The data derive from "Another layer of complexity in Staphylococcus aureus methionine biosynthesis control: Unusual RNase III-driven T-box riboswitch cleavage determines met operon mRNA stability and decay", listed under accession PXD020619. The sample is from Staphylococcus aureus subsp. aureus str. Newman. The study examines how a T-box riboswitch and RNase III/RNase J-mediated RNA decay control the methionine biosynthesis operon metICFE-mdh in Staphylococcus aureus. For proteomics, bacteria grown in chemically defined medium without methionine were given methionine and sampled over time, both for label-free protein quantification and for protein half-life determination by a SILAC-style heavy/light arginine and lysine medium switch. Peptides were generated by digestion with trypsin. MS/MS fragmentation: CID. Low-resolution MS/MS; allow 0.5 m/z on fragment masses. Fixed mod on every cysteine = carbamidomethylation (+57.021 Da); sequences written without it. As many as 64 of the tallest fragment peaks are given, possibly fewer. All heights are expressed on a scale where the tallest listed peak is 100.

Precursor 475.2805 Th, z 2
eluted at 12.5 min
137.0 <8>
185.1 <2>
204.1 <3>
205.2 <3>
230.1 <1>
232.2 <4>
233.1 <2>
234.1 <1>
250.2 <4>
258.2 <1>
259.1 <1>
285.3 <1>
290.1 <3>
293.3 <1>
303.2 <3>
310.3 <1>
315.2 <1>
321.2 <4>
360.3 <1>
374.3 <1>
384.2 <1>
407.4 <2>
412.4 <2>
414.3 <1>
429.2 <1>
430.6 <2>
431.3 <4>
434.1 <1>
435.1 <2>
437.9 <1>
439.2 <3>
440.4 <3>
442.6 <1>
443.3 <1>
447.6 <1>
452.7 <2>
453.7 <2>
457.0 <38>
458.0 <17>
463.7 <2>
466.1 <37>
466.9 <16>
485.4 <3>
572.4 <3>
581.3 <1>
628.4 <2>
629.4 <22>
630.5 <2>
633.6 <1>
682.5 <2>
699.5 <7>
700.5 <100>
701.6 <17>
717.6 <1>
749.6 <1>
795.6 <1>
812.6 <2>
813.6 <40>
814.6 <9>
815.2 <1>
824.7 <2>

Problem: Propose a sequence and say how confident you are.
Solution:
  K[+8.0142]IAGSAQTR[+10.0083]	firm, 99%

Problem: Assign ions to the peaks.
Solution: 232.2 b2-H2O, 250.2 b2, 303.2 b3-H2O, 407.4 y8 2+, 466.1 precursor-H2O 2+, 485.4 y4, 572.4 y5, 629.4 y6, 630.5 y6 isotope, 700.5 y7, 701.6 y7 isotope, 813.6 y8, 814.6 y8 isotope

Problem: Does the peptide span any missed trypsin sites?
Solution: No.

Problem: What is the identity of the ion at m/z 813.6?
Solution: What appears at m/z 813.6 is y8, namely the last 8 residues (IAGSAQTR), charge 1+.

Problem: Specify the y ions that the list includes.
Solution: y4, y5, y6, y7 and y8.